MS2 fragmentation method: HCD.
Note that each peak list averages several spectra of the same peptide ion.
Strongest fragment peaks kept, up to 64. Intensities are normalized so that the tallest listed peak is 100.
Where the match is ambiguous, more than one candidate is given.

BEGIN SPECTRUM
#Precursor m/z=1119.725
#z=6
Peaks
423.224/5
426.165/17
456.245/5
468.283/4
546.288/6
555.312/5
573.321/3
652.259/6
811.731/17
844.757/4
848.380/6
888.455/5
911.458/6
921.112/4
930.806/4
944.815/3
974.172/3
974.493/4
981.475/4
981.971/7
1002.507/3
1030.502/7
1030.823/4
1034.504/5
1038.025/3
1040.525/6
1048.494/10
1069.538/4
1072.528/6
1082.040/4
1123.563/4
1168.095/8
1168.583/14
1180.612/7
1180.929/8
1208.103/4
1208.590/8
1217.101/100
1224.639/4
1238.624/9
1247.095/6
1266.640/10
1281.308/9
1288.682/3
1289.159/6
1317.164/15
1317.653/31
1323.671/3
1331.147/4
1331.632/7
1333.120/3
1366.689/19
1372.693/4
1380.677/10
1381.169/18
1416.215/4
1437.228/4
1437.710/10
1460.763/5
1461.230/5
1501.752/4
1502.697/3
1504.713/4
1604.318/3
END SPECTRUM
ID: DYFPEPVTVSWNSGALTSGVHTFPAVLQSSGLYSLSSVVTVPSSSLGTQTYIC[Carbamidomethyl]NVNHKPSNTK 90%
Residues whose order the peaks leave open: D1-F3, P4-E5, P6-V7, T8-V9, S10-F23, P24-A25, Q28-L32, Y33-L35, G47-K58, P59-K63
Annotated peaks: PEPV internal (423.22) | b3 (426.17) | y5 (546.29) | b5 (652.26) | y22+++ (811.73) | y23+++ (844.76) | b7 (848.38) | y25+++ (911.46) | y17++ (981.48) | y17++ M+1 (981.97) | y28+++ (1002.51) | b9-H2O (1030.50) | y18++ (1038.03) | b9 (1048.49) | y19-H2O++ (1072.53) | y31+++ (1123.56) | y21++ (1168.58) | y22-H2O++ (1208.10) | y22-NH3++ (1208.59) | y22++ (1217.10) | b23++ (1247.10) | y23++ (1266.64) | y24++ (1317.16) | y24++ M+1 (1317.65) | b25++ (1331.15) | b25++ M+1 (1331.63) | y25++ (1366.69) | b26++ (1380.68) | b26++ M+1 (1381.17) | y26++ (1416.22) | b27++ (1437.23) | b27++ M+1 (1437.71) | b13-H2O (1504.71)